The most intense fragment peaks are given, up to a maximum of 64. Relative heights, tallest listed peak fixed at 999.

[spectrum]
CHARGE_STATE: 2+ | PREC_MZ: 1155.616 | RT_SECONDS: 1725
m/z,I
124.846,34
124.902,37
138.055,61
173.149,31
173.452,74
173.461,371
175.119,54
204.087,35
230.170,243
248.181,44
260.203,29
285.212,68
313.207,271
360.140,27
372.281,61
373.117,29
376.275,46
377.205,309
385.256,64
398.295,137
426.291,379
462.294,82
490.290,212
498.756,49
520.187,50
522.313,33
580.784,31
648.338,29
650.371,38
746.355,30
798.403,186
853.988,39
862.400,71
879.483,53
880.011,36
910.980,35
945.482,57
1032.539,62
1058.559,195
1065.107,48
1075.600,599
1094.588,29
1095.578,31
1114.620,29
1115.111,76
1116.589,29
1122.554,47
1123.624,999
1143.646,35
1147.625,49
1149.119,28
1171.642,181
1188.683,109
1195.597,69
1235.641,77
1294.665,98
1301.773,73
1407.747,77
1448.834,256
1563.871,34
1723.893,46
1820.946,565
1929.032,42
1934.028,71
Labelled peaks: 175.12 is y1; 385.26 is y3; 522.31 is y4; 650.37 is y5; 879.48 is y7; 1075.60 is y9; 1188.68 is y10; 1301.77 is y11; 1448.83 is y12; 1563.87 is y13; 1723.89 is y14; 1820.95 is y15; 910.98 is y15 2+; 1934.03 is y16; 377.21 is b1; 490.29 is b2; 862.40 is b5; 1122.55 is b7; 1235.64 is b8; 426.29 is b2-CH4SO; 798.40 is b5-CH4SO; 1058.56 is b7-CH4SO; 1171.64 is b8-CH4SO; 462.29 is a2; 1123.62 is parent-CH4SO 2+; 373.12 is internal PC(cam)D; 520.19 is internal PC(cam)DF; 746.36 is internal PC(cam)DFLI; 230.17 is tag ion
Proposed peptide: (tmt)-M(ox)IPC(cam)DFLIPVQTQHPIR
Certainty: 99%
Close rivals: none in contention
Intensity explained: 69%; Bond coverage: 13 of 16; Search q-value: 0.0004; Source protein: Glucose-6-phosphate isomerase (GPI, P06744)

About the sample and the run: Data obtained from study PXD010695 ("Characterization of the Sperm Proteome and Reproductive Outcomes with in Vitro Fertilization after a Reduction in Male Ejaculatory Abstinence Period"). Source species: Homo sapiens. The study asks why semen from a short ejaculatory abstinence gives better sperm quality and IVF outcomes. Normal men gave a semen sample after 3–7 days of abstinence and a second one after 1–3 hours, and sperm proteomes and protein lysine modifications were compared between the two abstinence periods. The peptides come from proteins digested with trypsin. The peptide ions were fragmented by HCD; the mass spectrometer was Orbitrap Fusion.